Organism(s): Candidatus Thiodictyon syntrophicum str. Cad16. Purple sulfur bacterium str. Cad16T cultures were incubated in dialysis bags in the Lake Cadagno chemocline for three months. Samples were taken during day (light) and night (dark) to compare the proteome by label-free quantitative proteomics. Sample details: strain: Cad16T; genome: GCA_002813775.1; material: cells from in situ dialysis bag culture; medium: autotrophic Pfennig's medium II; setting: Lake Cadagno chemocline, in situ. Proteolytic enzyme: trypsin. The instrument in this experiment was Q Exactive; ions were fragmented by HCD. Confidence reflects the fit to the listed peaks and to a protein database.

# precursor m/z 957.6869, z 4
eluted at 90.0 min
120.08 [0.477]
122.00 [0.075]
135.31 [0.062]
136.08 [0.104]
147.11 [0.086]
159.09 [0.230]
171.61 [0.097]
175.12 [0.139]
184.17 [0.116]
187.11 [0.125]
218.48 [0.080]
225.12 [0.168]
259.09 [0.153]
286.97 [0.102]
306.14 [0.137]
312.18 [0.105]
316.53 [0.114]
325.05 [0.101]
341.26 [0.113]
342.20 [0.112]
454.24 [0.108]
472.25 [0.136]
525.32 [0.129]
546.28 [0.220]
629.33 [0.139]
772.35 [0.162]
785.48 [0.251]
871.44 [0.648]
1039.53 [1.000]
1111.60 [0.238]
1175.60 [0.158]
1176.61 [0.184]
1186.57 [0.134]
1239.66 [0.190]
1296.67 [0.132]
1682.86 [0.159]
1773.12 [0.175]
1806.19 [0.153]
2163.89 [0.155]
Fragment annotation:
  175.12 y1 +R
  312.18 y2 +H
  546.28 y4 +YA
  871.44 y7 +PID
  1039.53 y9 +PA
  1186.57 y10 +M(ox)
  342.20 int(DLL)
  120.08 imm(F)
  136.08 imm(Y)
Likeliest peptide: ETEEAQGAGDQGLMFGYATNETDLLM(ox)PAPIDYAHR (0.60)